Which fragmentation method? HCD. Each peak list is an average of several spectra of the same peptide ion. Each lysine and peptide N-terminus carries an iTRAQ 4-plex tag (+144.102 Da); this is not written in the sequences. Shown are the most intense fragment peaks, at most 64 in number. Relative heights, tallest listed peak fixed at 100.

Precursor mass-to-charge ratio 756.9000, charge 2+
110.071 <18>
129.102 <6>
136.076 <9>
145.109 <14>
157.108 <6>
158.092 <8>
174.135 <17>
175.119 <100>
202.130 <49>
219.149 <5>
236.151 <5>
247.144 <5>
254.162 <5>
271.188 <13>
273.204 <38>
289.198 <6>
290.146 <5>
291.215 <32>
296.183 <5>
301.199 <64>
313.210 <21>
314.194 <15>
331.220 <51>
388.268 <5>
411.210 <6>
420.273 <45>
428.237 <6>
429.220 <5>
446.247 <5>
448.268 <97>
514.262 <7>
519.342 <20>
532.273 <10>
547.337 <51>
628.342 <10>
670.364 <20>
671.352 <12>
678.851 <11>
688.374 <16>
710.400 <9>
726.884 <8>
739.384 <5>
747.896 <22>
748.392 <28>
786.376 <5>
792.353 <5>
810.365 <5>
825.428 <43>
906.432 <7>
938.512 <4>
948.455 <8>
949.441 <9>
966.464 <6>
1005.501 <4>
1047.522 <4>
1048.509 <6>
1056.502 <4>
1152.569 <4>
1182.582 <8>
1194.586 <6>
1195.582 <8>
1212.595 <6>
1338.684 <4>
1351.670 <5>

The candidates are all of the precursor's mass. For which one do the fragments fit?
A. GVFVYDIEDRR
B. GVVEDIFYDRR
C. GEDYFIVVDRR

GVFVYDIEDRR, candidate A. Match counts for b and y ions: 15 for A, 8 for B and 6 for C.

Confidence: confident, 99%
Labelled peaks:
- y_1 +R, 175.119
- y_2 +R, 331.220
- y_3 +D, 446.247
- y_5 +IE, 688.374
- y_7 +YD, 966.464
- y_9 +FV, 1212.595
- b_1 +G, 202.130
- b_2 +V, 301.199
- b_3 +F, 448.268
- b_4 +V, 547.337
- b_5 +Y, 710.400
- b_6 +D, 825.428
- b_7 +I, 938.512
- b_9 +ED, 1182.582
- b_10 +R, 1338.684
- y_1-H2O, 157.108
- y_1-NH3, 158.092
- y_2-H2O, 313.210
- y_2-NH3, 314.194
- y_3-H2O, 428.237
- y_3-NH3, 429.220
- y_5-H2O, 670.364
- y_5-NH3, 671.352
- y_6-NH3, 786.376
- y_7-H2O, 948.455
- y_7-NH3, 949.441
- y_8-H2O, 1047.522
- y_8-NH3, 1048.509
- y_9-H2O, 1194.586
- y_9-NH3, 1195.582
- a_1, 174.135
- a_2, 273.204
- a_3, 420.273
- a_4, 519.342
- p-H2O²⁺, 747.896
- p-NH3²⁺, 748.392
- VF-CO internal, 219.149
- VF internal, 247.144
- IEDR internal, 514.262
- immonium Y, 136.076
- cleaved tag, 145.109